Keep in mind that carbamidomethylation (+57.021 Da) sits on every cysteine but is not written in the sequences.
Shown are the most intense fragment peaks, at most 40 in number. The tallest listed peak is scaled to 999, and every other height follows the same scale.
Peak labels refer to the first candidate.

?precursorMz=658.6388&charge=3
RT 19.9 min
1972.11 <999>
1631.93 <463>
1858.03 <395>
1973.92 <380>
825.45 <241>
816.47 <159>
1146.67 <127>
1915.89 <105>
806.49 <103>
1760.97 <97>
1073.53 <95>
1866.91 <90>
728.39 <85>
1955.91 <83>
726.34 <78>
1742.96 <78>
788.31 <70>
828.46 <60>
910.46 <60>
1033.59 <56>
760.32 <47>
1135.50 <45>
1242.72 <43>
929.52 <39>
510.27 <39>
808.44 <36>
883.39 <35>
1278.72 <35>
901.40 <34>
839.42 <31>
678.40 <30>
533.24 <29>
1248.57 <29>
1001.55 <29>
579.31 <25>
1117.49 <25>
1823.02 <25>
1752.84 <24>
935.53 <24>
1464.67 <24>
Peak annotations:
- y_4, 510.27
- y_6, 726.34
- a_6, 760.32
- b_6, 788.31
- y_7, 839.42
- b_7-18, 883.39
- b_7, 901.40
- y_8, 910.46
- y_9, 1073.53
- b_9-18, 1117.49
- b_9, 1135.50
- b_10, 1248.57
- b_12, 1464.67
- prec, 1973.92
Possible peptides:
  [Carbamyl]-HEM[Oxidation]PPHIYAITDTAYR (30%)
  something else (70%)
Precursor neutral mass: 1972.895 Da

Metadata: Sample from Mus musculus. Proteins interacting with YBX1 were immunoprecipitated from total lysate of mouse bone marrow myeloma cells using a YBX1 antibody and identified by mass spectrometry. The sample: material: bone marrow myeloma cells; treatment: immunoprecipitation with anti-YBX1 antibody; extract: YBX1 immunoprecipitate, in-gel trypsin digest. For digestion, trypsin was used. Fragmentation was carried out by CID, with Q Exactive HF as the instrument.